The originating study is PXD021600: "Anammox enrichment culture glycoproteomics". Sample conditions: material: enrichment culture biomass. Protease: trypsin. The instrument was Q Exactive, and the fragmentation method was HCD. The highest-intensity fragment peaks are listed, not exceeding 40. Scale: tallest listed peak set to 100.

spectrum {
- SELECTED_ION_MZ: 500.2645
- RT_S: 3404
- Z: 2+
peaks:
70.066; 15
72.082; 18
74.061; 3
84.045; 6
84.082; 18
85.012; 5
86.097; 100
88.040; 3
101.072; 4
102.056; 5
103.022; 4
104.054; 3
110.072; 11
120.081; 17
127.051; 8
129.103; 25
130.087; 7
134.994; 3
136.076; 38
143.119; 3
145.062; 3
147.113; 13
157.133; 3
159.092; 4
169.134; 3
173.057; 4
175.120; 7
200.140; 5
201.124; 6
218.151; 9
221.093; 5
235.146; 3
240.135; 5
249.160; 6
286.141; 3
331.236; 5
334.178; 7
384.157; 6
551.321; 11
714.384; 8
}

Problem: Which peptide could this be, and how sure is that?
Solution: GDLYGYLAK
Match confidence: 99%

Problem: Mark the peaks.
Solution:
  84.082 K-NH3 immonium
  86.097 L/I immonium
  88.040 D immonium
  129.103 y1-H2O
  130.087 y1-NH3
  136.076 Y immonium
  145.062 a2
  147.113 y1
  173.057 b2
  200.140 y2-H2O
  201.124 y2-NH3
  218.151 y2
  221.093 internal-YG
  286.141 b3
  331.236 y3
  334.178 internal-LYG
  384.157 internal-YGY
  551.321 y5
  714.384 y6

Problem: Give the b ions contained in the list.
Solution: b2 and b3.